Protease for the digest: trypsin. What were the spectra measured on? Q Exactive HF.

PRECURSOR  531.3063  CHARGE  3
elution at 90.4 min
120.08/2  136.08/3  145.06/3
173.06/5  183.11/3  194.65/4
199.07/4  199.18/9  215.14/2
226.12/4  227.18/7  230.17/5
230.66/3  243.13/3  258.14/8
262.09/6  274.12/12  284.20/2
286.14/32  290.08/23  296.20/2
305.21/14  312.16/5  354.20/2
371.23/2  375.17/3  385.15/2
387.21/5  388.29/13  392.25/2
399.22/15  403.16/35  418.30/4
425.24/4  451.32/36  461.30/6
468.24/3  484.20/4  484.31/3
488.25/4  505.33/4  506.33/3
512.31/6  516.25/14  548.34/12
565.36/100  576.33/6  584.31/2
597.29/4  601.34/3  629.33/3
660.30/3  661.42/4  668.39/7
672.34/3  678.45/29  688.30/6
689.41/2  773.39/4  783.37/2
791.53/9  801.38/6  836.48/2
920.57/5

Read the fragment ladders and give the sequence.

The precursor appears at m/z 531.3063 with charge 3+; its neutral mass is 1590.897 Da.

y ladder, read from the C-terminal end, beginning with water plus a proton (19.018):
y1 451.32: +432.30 = K(+304.21)
y2 565.36: +114.04 = N
y3 678.45: +113.09 = L/I
y4 791.53: +113.08 = L/I
y5 920.57: +129.04 = E
From the end of the y ladder to the whole peptide (MH+): 671.33 = an unassigned stretch

The b-ion series, read from the N-terminus, with a start of 1.007 (one proton):
b2 173.06: +172.05 = a gap that fits D + G (order open)
b3 286.14: +113.08 = L/I
b4 399.22: +113.08 = L/I
b5 512.31: +113.09 = L/I
b6 672.34: +160.03 = C(+57.02)
b7 801.38: +129.04 = E

These singly charged ions give only part of the sequence: <gap 172.05>LLLC[+57.0215]ELLNK[+304.2071]. Each L may be isoleucine.

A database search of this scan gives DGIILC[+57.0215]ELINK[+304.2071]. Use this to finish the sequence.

The gap of 172.05 is DG, calculated 172.048.
Peptide mass: 1590.898 Da (calculated).

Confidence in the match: 99%
What each peak is: 145.06 = a2; 173.06 = b2; 199.18 = int. II-CO; 215.14 = int. EL-CO; 227.18 = int. II; 243.13 = int. EL; 258.14 = a3; 262.09 = int. C[+57.0215]E-CO; 274.12 = int. LC[+57.0215]; 284.20 = int. GII; 286.14 = b3; 290.08 = int. C[+57.0215]E; 305.21 = whole tag; 371.23 = a4; 385.15 = int. LC[+57.0215]E-H2O; 387.21 = int. ILC[+57.0215]; 399.22 = b4; 403.16 = int. LC[+57.0215]E; 451.32 = y1; 484.31 = a5; 512.31 = b5; 516.25 = int. ILC[+57.0215]E; 548.34 = y2-NH3; 565.36 = y2; 661.42 = y3-NH3; 672.34 = b6; 678.45 = y3; 773.39 = a7; 783.37 = b7-H2O; 791.53 = y4; 801.38 = b7; 920.57 = y5